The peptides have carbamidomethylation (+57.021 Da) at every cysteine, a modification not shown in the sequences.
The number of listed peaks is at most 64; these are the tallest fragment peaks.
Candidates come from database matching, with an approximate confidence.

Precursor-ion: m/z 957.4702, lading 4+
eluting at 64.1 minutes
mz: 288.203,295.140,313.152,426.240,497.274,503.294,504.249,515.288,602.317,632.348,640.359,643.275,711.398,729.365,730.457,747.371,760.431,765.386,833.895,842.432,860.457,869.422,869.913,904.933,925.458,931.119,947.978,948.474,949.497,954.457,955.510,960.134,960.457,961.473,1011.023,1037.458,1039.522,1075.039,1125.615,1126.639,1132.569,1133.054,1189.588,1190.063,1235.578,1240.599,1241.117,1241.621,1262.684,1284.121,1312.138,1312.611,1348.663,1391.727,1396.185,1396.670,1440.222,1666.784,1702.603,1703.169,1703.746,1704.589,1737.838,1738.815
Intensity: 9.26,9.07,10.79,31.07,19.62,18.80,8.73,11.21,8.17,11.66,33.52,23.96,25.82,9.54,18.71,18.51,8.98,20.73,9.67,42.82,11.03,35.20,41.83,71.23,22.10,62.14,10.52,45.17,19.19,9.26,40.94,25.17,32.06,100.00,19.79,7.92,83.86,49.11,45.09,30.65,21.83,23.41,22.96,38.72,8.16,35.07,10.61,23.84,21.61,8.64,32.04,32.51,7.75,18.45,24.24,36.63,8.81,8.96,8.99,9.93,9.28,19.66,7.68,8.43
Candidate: ASLSGVSYIASPAGSTNDAGVIAACDEHGIIMAHTNLR
Confidence: 0.99
Runners-up: none
Molecular formula: C161H260N48O56S2
Calculated monoisotopic mass: 3825.8414 Da
Precursor error: +2.7 ppm
Share of listed intensity explained: 61%
Cleavages seen: 25 of 37
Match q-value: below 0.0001
Precursor neutral mass: 3825.852 Da
Order not shown by the fragments: A1-V6, I9-A10, P12-A13, G14-S15, C25-D26, G29-I30, T35-N36, L37-R38
Labelled peaks:
| m/z | ion |
|---|---|
| 288.203 | y_2 |
| 313.152 | internal SPAG |
| 497.274 | b_6-H2O |
| 503.294 | y_4 |
| 515.288 | b_6 |
| 602.317 | b_7 |
| 640.359 | y_5 |
| 711.398 | y_6 |
| 747.371 | b_8-H2O |
| 765.386 | b_8 |
| 833.895 | y_14++ |
| 842.432 | y_7 |
| 860.457 | b_9-H2O |
| 869.422 | y_15++ |
| 904.933 | y_16++ |
| 931.119 | y_27+++ |
| 949.497 | b_10 |
| 955.510 | y_8 |
| 960.134 | y_28+++ |
| 961.473 | y_17++ |
| 1011.023 | y_18++ |
| 1039.522 | y_19++ |
| 1075.039 | y_20++ |
| 1125.615 | y_10 |
| 1132.569 | y_21++ |
| 1189.588 | y_22++ |
| 1262.684 | y_11 |
| 1312.138 | y_25++ |
| 1348.663 | b_15 |
| 1391.727 | y_12 |
| 1396.185 | y_27++ |
| 1666.784 | y_14 |
| 1737.838 | y_15 |

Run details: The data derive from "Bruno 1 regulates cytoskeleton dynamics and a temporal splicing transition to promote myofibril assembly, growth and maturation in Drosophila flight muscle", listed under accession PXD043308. Species sampled: Drosophila melanogaster. Conditions of this sample: material: flight muscle. Proteolysis: trypsin. Tandem mass spectra were obtained on Q Exactive HF by means of HCD fragmentation.